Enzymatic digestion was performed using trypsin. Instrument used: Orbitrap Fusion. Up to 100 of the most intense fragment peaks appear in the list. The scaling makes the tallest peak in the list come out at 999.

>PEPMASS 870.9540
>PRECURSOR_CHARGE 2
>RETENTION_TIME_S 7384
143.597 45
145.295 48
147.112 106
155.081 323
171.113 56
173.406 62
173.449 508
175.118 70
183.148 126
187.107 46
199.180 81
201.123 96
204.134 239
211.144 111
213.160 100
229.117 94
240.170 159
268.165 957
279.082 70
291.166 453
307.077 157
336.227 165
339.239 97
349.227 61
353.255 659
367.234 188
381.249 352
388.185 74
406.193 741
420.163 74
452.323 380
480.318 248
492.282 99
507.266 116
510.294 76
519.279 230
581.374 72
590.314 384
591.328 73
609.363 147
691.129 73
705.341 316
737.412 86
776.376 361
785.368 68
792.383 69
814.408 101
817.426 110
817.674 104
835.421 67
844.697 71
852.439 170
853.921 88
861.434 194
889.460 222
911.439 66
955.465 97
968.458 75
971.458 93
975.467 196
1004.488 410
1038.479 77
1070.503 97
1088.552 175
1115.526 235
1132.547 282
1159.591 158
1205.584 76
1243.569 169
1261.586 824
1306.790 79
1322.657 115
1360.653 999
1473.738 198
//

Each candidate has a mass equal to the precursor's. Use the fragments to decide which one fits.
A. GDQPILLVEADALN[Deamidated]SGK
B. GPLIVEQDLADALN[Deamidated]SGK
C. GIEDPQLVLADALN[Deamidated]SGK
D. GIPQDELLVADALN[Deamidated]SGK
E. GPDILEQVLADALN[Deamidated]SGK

B: GPLIVEQDLADALN[Deamidated]SGK. Tally of matched b and y ions: 10 for A, 21 for B, 11 for C, 11 for D and 11 for E.

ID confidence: very high, 99%
What each peak is: {"147.112": "y(1)", "204.134": "y(2)", "291.166": "y(3)", "406.193": "y(4)", "519.279": "y(5)", "590.314": "y(6)", "705.341": "y(7)", "776.376": "y(8)", "889.460": "y(9)", "1004.488": "y(10)", "1132.547": "y(11)", "1261.586": "y(12)", "1360.653": "y(13)", "1473.738": "y(14)", "155.081": "b(2)", "268.165": "b(3)", "381.249": "b(4)", "480.318": "b(5)", "609.363": "b(6)", "737.412": "b(7)", "852.439": "b(8)", "187.107": "y(2)-NH3", "388.185": "y(4)-H2O", "1115.526": "y(11)-NH3", "1243.569": "y(12)-H2O", "835.421": "b(8)-NH3", "240.170": "a(3)", "353.255": "a(4)", "452.323": "a(5)", "183.148": "internal PL-CO", "201.123": "internal VE-CO", "211.144": "internal PL", "213.160": "internal IV", "229.117": "internal VE"}